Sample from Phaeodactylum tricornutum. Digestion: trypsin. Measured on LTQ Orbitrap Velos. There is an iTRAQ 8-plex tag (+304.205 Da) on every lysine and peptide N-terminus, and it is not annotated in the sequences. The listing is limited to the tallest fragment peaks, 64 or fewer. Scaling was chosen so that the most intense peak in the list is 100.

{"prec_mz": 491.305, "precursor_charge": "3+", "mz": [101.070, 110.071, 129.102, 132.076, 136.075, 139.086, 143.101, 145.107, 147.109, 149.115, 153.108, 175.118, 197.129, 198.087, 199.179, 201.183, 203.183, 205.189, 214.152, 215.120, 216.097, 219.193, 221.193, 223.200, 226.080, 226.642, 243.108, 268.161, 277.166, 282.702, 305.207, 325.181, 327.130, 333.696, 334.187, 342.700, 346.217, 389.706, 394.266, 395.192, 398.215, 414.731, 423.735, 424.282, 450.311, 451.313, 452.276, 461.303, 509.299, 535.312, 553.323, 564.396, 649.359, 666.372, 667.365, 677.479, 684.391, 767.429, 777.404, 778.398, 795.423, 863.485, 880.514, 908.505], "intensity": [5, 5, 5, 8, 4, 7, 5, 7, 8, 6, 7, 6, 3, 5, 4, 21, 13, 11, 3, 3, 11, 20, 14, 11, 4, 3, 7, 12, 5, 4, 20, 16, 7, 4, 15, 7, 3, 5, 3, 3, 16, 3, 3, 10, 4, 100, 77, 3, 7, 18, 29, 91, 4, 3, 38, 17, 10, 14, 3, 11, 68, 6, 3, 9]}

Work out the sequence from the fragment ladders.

A neutral mass of 1470.893 Da follows from the precursor at m/z 491.305 with charge 3+.

From a start of water plus a proton (19.018), the y ions read from the C-terminal end:
y1 451.313: +432.295 = K(+304.21)
y2 564.396: +113.083 = L/I
y3 677.479: +113.083 = L/I
Between the last y ion and the whole peptide (MH+): 794.42 = residues left unassigned

b ions: N-terminus first, starting mass one proton (1.007):
b1 452.276: +451.269 = F with the terminal +304.21
b2 553.323: +101.047 = T
b3 667.365: +114.042 = N
b4 795.423: +128.058 = Q
b5 908.505: +113.082 = L/I
Between the last b ion and the whole peptide (MH+ - H2O): 545.38 = maybe K(+304.21) + L/I; order not shown

So the match is FTNQLLK, and its mass works out to 1470.902 Da. The steps do not tell L from I, so the letters chosen there are not shown by the ladders.

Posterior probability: 99%
Peak assignments:
451.313 → y1 +K
564.396 → y2 +L
282.702 → y2²⁺
677.479 → y3 +L
452.276 → b1 +F
553.323 → b2 +T
667.365 → b3 +N
795.423 → b4 +Q
908.505 → b5 +L
535.312 → b2-H2O
649.359 → b3-H2O
777.404 → b4-H2O
778.398 → b4-NH3
424.282 → a1
767.429 → a4
880.514 → a5
198.087 → internal TN-H2O
216.097 → internal TN
243.108 → internal NQ
101.070 → imm(Q)
305.207 → intact tag